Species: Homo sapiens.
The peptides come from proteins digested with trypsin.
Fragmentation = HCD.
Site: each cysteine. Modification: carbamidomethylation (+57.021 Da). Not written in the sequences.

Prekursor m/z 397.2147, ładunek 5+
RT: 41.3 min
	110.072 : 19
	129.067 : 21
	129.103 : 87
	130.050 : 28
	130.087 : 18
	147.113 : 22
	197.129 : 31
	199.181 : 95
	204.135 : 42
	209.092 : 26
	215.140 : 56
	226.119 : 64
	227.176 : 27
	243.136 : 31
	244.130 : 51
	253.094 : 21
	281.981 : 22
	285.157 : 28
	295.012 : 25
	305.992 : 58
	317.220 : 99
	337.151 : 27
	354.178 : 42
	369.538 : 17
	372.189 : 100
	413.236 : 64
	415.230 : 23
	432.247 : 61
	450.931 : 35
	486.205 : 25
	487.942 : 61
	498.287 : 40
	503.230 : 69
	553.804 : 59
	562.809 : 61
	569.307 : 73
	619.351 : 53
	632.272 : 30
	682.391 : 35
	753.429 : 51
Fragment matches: 147.113 y1; 204.135 y2; 317.220 y3; 432.247 y4; 569.307 y5; 285.157 y5^2; 682.391 y6; 753.429 y7; 498.287 y9^2; 562.809 y10^2; 619.351 y11^2; 413.236 y11^3; 450.931 y12^3; 244.130 b2; 372.189 b3; 503.230 b4; 632.272 b5; 129.103 y1-H2O; 130.087 y1-NH3; 553.804 y10-H2O^2; 226.119 b2-H2O; 354.178 b3-H2O; 486.205 b4-NH3; 199.181 internal LL-CO; 215.140 internal EL-CO; 227.176 internal LL; 243.136 internal EL; 253.094 internal HD; 110.072 immonium H
Candidate peptides:
#1 DKQMELLENKAIHDLGK (prob. 99%)
Elemental formula: C85H144N24O28S
Precursor mass error: +3.5 ppm
Observed mass: 1981.037 Da
Order not shown by the fragments: D1-K2, N9-K10